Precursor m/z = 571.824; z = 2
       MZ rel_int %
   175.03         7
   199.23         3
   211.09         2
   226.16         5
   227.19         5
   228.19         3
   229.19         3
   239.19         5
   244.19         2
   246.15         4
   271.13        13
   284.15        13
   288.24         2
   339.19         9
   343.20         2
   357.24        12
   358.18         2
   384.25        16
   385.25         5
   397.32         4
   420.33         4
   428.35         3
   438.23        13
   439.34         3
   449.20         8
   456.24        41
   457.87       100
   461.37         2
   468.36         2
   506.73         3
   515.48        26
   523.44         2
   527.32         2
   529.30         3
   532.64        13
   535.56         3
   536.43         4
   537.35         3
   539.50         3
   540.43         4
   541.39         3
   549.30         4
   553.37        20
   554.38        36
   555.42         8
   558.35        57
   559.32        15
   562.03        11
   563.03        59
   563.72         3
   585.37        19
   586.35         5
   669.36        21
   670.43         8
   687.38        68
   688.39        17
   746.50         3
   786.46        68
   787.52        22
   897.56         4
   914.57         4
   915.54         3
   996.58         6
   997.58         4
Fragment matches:
mz,ion
246.15,y2 +VK
461.37,y4 +SQ
558.35,y5 +P
687.38,y6 +E
786.46,y7 +V
914.57,y8 +K
457.87,y8 2+
515.48,y9 2+ +D
357.24,b3 +LDK
456.24,b4 +V
585.37,b5 +E
996.58,b9
540.43,y5-H2O
669.36,y6-H2O
211.09,b2-H2O
339.19,b3-H2O
438.23,b4-H2O
428.35,a4
563.03,precursor-H2O 2+
358.18,b3 isotope
559.32,y5 isotope
586.35,b5 isotope
688.39,y6 isotope
787.52,y7 isotope
915.54,y8 isotope
997.58,b9 isotope
Candidate: LDKVEPSQVK [0.99]
Monoisotopic mass: 1141.6343 Da; Share of listed intensity explained: 71%; Cleavages seen: 8 of 9; Taxon: Butyrivibrio fibrisolvens; Measured neutral mass: 1141.633 Da; Order taken from the database: S7-Q8

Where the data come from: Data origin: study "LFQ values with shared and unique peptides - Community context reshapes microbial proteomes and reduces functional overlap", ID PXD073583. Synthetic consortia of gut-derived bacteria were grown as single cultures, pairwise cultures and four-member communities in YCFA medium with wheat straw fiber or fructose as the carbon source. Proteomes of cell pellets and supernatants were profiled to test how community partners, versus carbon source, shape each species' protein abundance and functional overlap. Experimental condition: medium: YCFA medium. Proteolysis was carried out with trypsin. Fragmented using CID. Fragment m/z values are accurate only to about 0.5.